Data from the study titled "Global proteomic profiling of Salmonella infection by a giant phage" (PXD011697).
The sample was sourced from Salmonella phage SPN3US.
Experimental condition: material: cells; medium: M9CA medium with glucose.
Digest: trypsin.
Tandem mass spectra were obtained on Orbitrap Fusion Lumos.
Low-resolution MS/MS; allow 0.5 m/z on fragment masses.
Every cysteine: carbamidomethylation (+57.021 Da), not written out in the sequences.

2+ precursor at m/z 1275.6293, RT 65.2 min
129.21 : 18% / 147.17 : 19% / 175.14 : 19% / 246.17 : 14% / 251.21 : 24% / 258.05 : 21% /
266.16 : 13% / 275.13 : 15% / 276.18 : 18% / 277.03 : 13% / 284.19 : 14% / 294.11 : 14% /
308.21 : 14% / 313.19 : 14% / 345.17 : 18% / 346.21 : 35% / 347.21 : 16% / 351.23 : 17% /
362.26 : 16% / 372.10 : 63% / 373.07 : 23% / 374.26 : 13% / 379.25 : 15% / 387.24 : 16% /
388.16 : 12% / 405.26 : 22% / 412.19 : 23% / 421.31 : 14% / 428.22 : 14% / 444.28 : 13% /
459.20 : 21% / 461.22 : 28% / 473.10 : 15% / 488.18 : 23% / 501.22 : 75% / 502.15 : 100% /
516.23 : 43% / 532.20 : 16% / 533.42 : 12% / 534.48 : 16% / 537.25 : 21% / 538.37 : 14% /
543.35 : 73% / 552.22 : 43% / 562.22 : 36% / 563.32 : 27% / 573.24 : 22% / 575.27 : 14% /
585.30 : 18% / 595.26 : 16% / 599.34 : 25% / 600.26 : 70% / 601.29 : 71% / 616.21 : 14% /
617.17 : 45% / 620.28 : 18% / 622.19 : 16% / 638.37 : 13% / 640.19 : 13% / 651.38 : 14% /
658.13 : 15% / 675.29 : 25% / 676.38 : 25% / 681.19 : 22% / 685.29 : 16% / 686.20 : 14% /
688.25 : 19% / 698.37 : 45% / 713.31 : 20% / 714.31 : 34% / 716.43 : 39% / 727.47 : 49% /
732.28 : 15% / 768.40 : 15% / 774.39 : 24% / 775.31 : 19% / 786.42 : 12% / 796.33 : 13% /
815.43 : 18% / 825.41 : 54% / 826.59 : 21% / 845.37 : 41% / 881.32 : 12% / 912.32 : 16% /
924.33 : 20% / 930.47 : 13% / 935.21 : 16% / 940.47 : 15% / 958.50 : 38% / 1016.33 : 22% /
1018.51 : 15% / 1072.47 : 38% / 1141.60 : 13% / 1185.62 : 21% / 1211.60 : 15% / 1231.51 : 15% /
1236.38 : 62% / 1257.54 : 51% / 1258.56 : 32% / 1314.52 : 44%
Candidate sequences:
#1 LHGAHTVELNLEPSQVGSEFEEK - 0.99
Modifications: none; Matched intensity: 33%; Bonds covered: 19 of 22; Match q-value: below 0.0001
Peak annotations: y1 at 147.17, b2 at 251.21, y2-H2O at 258.05, y2 at 276.18, b3 at 308.21, a4 at 351.23, b4 at 379.25, y3 at 405.26, a5 at 488.18, b5 at 516.23, y4 at 552.22, b6-H2O at 599.34, b6 at 617.17, y5 at 681.19, a7 at 688.25, b7-H2O at 698.37, b7 at 716.43, y6 at 768.40, y7 at 825.41, y7 isotope at 826.59, b8 at 845.37, y8 at 924.33, a9 at 930.47, b9-H2O at 940.47, b9 at 958.50, b10 at 1072.47, b11 at 1185.62, y11 at 1236.38, b12 at 1314.52